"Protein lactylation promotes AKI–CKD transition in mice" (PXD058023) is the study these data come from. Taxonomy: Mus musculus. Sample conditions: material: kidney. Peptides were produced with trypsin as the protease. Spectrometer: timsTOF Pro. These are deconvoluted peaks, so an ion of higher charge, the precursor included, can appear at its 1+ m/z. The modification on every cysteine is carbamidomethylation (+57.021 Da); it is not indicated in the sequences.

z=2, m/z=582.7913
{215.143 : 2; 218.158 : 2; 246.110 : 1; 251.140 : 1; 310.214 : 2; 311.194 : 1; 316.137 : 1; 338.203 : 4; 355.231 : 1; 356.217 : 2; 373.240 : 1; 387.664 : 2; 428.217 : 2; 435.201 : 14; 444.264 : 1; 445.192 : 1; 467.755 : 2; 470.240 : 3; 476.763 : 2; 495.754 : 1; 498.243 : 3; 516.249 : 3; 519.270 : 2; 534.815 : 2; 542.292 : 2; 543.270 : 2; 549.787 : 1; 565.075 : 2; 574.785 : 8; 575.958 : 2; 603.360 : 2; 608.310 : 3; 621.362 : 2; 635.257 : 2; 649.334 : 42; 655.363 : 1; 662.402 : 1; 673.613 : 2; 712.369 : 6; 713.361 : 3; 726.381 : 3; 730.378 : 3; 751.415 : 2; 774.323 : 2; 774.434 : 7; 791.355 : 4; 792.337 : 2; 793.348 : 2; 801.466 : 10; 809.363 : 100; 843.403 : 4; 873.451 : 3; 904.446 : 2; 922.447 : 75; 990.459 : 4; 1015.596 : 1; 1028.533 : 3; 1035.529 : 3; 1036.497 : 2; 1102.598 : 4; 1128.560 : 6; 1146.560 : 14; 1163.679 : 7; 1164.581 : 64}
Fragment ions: 435.20 = y3 +MER, 649.33 = y4 +K(hib), 809.36 = y5 +C, 922.45 = y6 +L, 1035.53 = y7 +L, 356.22 = b3 +ELL, 516.25 = b4 +C, 730.38 = b5 +K(hib), 990.46 = b7 +ME, 791.36 = y5-H2O, 792.34 = y5-NH3, 338.20 = b3-H2O, 712.37 = b5-H2O, 843.40 = b6-H2O
Proposed peptides:
  ELLCK(hib)MER - high
PTMs: hydroxyisobutyrylation on K5
Elemental formula: C48H85N13O16S2
Monoisotopic mass: 1163.5679 Da
Error: +0.2 ppm
Share of listed intensity explained: 57%
Cleavages seen: 6 of 7
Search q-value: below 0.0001
Organism: Mus musculus
Order taken from the database: M6-E7